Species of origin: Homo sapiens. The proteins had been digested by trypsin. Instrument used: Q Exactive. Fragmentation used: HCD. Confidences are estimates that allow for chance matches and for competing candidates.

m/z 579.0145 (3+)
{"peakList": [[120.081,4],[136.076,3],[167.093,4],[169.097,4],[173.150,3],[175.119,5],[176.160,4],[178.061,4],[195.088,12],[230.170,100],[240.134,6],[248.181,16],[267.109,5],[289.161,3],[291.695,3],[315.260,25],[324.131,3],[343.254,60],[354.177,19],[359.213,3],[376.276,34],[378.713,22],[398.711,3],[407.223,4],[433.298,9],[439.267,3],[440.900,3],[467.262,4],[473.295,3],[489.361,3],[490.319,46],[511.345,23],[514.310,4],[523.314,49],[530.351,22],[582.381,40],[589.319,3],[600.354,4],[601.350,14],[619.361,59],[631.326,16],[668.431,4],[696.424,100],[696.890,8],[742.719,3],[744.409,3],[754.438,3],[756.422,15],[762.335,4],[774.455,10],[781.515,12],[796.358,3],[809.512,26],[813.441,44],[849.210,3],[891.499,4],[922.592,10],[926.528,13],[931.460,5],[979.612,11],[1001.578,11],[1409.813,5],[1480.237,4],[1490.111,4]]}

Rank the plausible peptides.
(tmt)-IPAANILGHENK(tmt)
Estimated probability: 0.99

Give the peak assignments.
230.170 is whole tag, 696.424 is b5, 343.254 is b1, 619.361 is y3, 490.319 is y2, 813.441 is y5, 582.381 is b4, 376.276 is y1, 809.512 is b6, 315.260 is a1, 511.345 is b3, 378.713 is y4^2, 354.177 is internal PAAN, 756.422 is y4, 601.350 is y3-H2O, 926.528 is y6, 195.088 is internal GH, 781.515 is a6, 979.612 is b8, 922.592 is b7, 696.890 is y11^2, 240.134 is internal PAA, 267.109 is internal HE, 167.093 is internal GH-CO, 467.262 is internal PAANI, 407.223 is y5^2, 668.431 is a5, 169.097 is internal PA, 473.295 is y2-NH3, 398.711 is y5-NH3^2, 324.131 is internal GHE

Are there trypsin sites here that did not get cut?
No site was missed.

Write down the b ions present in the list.
b1, b3, b4, b5, b6, b7 and b8.

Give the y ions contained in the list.
y1, y2, y3, y4, y5, y6 and y11.

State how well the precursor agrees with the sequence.
The calculated m/z equals 579.0137; accordingly, the error equals +1.3 ppm.